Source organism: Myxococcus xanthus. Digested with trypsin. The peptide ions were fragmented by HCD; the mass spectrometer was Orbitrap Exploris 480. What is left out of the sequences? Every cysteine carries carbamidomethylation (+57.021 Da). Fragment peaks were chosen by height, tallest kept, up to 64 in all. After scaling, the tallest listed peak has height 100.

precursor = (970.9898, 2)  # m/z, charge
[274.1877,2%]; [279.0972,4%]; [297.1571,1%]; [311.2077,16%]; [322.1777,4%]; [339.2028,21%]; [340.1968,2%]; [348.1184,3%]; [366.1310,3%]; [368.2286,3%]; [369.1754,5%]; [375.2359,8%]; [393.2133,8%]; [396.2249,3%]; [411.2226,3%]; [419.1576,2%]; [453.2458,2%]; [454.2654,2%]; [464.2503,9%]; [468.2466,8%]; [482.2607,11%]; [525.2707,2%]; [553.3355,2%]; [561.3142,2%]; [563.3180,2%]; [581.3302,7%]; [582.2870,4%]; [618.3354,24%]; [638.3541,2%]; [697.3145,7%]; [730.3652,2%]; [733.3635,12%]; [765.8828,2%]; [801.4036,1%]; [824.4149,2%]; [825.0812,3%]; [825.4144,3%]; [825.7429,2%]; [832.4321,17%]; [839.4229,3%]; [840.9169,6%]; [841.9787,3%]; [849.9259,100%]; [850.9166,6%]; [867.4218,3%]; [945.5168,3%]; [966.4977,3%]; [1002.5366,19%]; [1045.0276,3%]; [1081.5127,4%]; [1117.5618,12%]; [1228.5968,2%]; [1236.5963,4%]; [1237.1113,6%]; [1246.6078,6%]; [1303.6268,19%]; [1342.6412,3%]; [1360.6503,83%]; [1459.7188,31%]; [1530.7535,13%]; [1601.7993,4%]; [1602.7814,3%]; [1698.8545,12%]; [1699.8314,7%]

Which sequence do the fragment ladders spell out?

The precursor ion (m/z 970.9898, charge 2+) has a neutral mass of 1939.965 Da.

y ions, from the C-terminus, starting at water plus a proton (19.018):
y2 274.1877: +255.1699 = a gap consistent with R + V
y3 375.2359: +101.0482 = T
y4 561.3142: +186.0783 = W
y5 618.3354: +57.0212 = G
y6 733.3635: +115.0281 = D
y7 832.4321: +99.0686 = V
y8 945.5168: +113.0847 = L/I
y9 1002.5366: +57.0198 = G
y10 1117.5618: +115.0252 = D
y11 1246.6078: +129.0460 = E
y12 1303.6268: +57.0190 = G
y13 1360.6503: +57.0235 = G
y14 1459.7188: +99.0685 = V
y15 1530.7535: +71.0347 = A
y16 1601.7993: +71.0458 = A
y17 1698.8545: +97.0552 = P
Gap between the last y ion and the whole peptide (MH+): 242.12 = a gap consistent with E + L/I, or N + Q

b ions in order from the N-terminus, measured from a proton (1.007):
b? 411.2226: +410.2153 = a stretch of undetermined residues
b? 482.2607: +71.0381 = A
b? 581.3302: +99.0695 = V
b? 638.3541: +57.0239 = G
b? 824.4149: +186.0608 = a gap consistent with W, or A + D, or E + G

So far the sequence reads <gap 242.12>PAAVGGEDGLVDGWT<gap 255.1699>, with masses in place of the unread parts. Read L as L or I.

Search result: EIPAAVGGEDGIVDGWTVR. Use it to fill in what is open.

242.12 Da is EI, whose residues add up to 242.127.
255.1699 Da is VR, whose residues add up to 255.170.
The peptide's calculated mass is 1939.964 Da.

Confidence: near certain, 99%
Fragment assignments: 274.1877 y2+ | 322.1777 b3-H2O+ | 339.2028 internal PAAV | 375.2359 y3+ | 393.2133 b4-H2O+ | 396.2249 internal PAAVG | 411.2226 b4+ | 453.2458 internal PAAVGG | 454.2654 a5+ | 464.2503 b5-H2O+ | 482.2607 b5+ | 553.3355 a6+ | 561.3142 y4+ | 563.3180 b6-H2O+ | 581.3302 b6+ | 618.3354 y5+ | 638.3541 b7+ | 730.3652 y14++ | 733.3635 y6+ | 765.8828 y15++ | 801.4036 y16++ | 824.4149 b9+ | 832.4321 y7+ | 840.9169 y17-H2O++ | 849.9259 y17++ | 945.5168 y8+ | 1002.5366 y9+ | 1117.5618 y10+ | 1228.5968 y11-H2O+ | 1246.6078 y11+ | 1303.6268 y12+ | 1342.6412 y13-H2O+ | 1360.6503 y13+ | 1459.7188 y14+ | 1530.7535 y15+ | 1601.7993 y16+ | 1698.8545 y17+